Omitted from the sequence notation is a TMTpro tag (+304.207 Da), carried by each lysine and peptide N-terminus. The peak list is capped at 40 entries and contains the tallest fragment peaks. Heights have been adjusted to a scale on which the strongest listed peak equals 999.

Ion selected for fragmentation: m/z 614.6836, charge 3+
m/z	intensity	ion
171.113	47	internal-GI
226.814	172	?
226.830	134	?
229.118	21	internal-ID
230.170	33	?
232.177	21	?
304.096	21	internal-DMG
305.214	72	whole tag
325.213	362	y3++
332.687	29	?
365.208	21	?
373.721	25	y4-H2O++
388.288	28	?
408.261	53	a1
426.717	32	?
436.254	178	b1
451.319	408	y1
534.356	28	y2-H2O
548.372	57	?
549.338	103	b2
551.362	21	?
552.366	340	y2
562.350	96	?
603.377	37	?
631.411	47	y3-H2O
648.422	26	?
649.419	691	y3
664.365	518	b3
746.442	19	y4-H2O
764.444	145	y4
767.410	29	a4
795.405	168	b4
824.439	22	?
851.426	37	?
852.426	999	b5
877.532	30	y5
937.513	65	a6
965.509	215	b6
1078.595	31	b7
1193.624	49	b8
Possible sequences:
* MIDMGILDPTK (99%)
Modified residues: only the fixed ones | Theoretical neutral mass: 1841.0288 Da | Intensity explained: 86% | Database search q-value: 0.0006 | Precursor neutral mass: 1841.029 Da | Order not fixed by the main ion series: none

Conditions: The digestion used trypsin. What were the spectra measured on? Orbitrap Fusion Lumos.